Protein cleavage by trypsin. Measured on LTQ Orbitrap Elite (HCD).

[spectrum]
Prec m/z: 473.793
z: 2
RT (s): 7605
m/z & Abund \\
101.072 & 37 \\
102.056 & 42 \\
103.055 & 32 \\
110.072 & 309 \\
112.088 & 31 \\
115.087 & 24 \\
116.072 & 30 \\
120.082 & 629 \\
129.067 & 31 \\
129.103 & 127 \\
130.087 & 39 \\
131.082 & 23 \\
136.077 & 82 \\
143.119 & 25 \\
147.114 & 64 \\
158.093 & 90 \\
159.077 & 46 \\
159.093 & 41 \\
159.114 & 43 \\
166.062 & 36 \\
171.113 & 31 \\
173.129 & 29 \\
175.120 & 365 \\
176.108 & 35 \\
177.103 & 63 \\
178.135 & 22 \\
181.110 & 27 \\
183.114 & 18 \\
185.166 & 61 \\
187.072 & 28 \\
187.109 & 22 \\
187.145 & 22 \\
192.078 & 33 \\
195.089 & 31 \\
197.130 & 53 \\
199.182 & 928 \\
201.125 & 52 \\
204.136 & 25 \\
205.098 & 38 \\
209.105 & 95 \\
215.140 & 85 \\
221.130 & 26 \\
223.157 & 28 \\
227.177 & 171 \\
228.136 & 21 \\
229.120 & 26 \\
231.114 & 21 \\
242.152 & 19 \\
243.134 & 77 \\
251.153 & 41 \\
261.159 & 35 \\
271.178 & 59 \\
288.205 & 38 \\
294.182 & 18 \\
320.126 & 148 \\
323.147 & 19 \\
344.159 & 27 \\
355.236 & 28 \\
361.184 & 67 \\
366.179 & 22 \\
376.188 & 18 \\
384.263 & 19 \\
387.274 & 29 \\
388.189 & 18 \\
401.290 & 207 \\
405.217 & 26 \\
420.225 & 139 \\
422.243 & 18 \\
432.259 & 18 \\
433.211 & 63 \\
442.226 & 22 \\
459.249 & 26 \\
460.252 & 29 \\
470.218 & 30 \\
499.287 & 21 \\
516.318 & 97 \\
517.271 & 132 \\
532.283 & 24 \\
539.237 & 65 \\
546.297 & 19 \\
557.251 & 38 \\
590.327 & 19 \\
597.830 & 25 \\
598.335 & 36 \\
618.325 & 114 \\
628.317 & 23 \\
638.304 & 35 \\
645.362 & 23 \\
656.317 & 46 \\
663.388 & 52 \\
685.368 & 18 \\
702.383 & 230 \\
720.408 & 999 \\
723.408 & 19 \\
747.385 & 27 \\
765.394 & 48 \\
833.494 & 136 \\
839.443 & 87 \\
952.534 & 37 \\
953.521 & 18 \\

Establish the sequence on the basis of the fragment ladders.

The neutral mass calculated from the precursor m/z 473.793 and charge 2+ is 945.571 Da.

For the y series, read from the C-terminus and start from water plus a proton (19.018):
y1 175.120: +156.102 = R
y2 288.205: +113.085 = L/I
y3 401.290: +113.085 = L/I
y4 516.318: +115.028 = D
y5 663.388: +147.070 = F
y6 720.408: +57.020 = G
y7 833.494: +113.086 = L/I
Beyond the last y ion, up to the whole peptide (MH+): 113.08 = L/I

b series (read from the N-terminus; start 1.007, a proton):
b2 227.177: +226.170 = a gap consistent with L/I + L/I
b? 546.297: +319.120 = a stretch of undetermined residues
The last b ion falls 382.27 short of MH+ minus water, which corresponds to a stretch of undetermined residues

The matching peptide is LIGFDLLR; 945.565 Da is its calculated mass. The ladders do not distinguish L from I.

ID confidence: confident
Identified fragments: y1+ 175.12; y2+ 288.21; y3+ 401.29; y4+ 516.32; y5+ 663.39; y6+ 720.41; y7+ 833.49; b2+ 227.18; b5+ 546.30; y1-NH3+ 158.09; y2-NH3+ 271.18; y3-NH3+ 384.26; y4-NH3+ 499.29; a2+ 199.18; int. IG-CO 143.12; int. IG 171.11; int. GF-CO 177.10; int. DL-CO 201.13; int. GF 205.10; int. DL 229.12; int. GFD 320.13; int. FDL 376.19; int. IGFD 433.21; imm(R-NH3) 112.09; imm(F) 120.08
Probably co-isolated: LILELHGEEIVR [z=3] - y3+ 387.27; y5+ 645.36; y6+ 702.38; y7+ 839.44; y8+ 952.53